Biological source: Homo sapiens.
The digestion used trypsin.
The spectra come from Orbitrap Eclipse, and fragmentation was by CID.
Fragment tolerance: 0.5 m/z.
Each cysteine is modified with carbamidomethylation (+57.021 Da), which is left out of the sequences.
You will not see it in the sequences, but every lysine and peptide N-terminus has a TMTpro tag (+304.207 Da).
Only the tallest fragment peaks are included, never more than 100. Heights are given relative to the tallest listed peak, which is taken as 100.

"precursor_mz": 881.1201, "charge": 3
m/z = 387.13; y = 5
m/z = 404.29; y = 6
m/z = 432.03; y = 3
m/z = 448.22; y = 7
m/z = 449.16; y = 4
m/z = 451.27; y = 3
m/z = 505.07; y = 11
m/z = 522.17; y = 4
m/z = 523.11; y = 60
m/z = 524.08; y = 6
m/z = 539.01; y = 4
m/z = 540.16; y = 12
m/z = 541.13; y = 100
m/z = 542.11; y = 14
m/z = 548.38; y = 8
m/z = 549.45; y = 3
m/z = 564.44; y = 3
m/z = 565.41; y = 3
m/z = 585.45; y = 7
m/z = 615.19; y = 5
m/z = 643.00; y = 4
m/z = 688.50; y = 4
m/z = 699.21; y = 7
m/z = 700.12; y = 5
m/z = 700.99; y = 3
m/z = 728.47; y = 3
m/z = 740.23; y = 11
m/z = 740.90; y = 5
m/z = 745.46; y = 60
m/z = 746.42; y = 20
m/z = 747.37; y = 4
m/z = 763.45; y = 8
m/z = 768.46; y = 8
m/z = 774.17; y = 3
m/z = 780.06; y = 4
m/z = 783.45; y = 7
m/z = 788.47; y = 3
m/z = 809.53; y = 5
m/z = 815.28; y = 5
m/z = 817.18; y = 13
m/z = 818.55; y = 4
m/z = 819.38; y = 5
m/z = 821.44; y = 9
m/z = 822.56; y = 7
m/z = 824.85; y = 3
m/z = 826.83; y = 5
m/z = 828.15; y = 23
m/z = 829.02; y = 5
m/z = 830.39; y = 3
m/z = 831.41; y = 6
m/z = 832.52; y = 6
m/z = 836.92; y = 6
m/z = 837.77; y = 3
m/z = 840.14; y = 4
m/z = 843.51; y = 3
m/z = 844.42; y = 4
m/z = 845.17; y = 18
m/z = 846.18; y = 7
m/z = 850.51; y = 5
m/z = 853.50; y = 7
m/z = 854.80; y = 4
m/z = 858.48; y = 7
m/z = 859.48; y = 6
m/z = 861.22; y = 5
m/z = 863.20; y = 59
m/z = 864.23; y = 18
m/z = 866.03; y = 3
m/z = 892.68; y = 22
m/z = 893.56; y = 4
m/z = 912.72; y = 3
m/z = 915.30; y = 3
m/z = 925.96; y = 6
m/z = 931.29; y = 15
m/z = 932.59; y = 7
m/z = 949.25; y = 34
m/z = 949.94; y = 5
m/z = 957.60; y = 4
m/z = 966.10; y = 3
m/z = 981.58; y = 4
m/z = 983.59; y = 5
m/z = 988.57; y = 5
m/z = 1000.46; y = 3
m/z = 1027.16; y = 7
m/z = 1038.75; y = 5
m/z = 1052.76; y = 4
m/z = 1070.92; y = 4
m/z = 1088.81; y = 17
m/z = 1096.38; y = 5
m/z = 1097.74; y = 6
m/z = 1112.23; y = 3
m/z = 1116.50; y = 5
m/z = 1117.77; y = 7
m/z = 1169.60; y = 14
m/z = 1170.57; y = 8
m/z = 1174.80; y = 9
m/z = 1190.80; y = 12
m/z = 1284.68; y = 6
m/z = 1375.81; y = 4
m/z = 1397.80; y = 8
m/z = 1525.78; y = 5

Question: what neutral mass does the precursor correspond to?
The calculation (m/z − 1.00728) × 3 returns 2640.338 Da.

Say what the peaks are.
{"y6": 745.46, "a2": 523.11, "b13++": 949.25, "b11++": 828.15, "b12++": 892.68, "y6 13C": 746.42, "b16-H2O++": 1088.81, "b7": 1169.60, "b17++": 1190.80, "b10++": 763.45, "b9": 1397.80, "b7 13C": 1170.57, "y7": 858.48, "y3": 448.22, "b8": 1284.68, "b1": 404.29, "b10": 1525.78, "b4": 809.53, "y9": 1116.50, "y16++": 981.58, "y14++": 843.51}

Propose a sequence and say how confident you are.
VFEEFNVDLQEELPSLWSR
Probability: 99%

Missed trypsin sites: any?
It has none.

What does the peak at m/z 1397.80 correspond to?
What appears at m/z 1397.80 is b9, namely the first 9 residues (VFEEFNVDL), charge 1+.

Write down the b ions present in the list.
b1, b4, b7, b8, b9, b10, b11, b12, b13 and b17.